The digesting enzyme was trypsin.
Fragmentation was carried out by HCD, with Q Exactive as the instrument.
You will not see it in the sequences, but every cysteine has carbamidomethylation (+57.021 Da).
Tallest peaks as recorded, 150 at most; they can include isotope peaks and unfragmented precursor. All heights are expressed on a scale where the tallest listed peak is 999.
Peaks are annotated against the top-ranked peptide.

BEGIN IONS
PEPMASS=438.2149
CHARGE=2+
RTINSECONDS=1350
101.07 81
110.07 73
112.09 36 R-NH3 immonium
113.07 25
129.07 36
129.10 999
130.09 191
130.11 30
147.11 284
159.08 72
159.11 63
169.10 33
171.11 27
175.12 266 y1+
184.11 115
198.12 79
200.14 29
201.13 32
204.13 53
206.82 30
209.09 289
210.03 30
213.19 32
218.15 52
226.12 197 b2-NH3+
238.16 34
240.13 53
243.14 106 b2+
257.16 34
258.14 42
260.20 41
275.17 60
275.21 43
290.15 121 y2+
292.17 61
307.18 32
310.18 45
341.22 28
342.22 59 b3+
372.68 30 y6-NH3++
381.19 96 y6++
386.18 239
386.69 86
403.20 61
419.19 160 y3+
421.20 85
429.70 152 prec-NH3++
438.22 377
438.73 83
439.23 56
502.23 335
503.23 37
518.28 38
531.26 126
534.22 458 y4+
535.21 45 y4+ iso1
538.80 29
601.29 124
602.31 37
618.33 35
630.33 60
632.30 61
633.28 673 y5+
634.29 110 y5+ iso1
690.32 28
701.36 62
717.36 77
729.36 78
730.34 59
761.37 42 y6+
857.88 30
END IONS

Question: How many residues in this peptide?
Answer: Peptide length = 7 residues.

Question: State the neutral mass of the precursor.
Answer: The expression (m/z − 1.00728) × 2 evaluates to 874.415 Da.

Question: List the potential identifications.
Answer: NKVDEDR - near certain, 99%

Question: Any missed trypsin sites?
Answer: 1 missed: after K2.

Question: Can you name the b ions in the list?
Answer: b2 and b3.